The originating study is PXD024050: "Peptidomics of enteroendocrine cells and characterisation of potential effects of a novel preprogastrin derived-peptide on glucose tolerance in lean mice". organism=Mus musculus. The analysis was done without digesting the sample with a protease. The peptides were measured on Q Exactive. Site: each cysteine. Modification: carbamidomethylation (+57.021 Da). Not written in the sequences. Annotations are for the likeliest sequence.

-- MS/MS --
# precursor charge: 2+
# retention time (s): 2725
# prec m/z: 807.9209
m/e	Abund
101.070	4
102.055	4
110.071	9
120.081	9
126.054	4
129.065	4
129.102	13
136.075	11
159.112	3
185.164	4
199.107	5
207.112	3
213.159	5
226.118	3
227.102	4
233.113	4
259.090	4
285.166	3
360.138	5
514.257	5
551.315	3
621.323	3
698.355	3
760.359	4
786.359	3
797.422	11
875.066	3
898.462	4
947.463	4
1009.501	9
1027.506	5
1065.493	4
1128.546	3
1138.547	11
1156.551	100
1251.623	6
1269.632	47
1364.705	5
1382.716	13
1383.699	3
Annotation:
* 233.113 = y2 +VD
* 285.166 = b2 +RQ
* 698.355 = b6
* 797.422 = b7 +V
* 898.462 = b8 +T
* 1027.506 = b9 +E
* 514.257 = b9++
* 1156.551 = b10 +E
* 1269.632 = b11 +I
* 1382.716 = b12 +L
* 1009.501 = b9-H2O
* 1138.547 = b10-H2O
* 1251.623 = b11-H2O
* 1364.705 = b12-H2O
* 185.164 = int(LV-CO)
* 213.159 = int(LV)
* 226.118 = int(QP)
* 259.090 = int(EE)
* 360.138 = int(TEE)
* 101.070 = imm(Q)
* 102.055 = imm(E)
Leading candidate: RQPQSTVTEEILVD
ID confidence: 0.99
Molecular formula: C68H115N19O26
Precursor mass error: +0.7 ppm
Share of listed intensity explained: 73%
Bonds covered: 8 of 13
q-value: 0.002
Protein: Mitotic interactor and substrate of PLK1 (Misp, Q9D279)
Position in protein: 144-157
Measured neutral mass: 1613.827 Da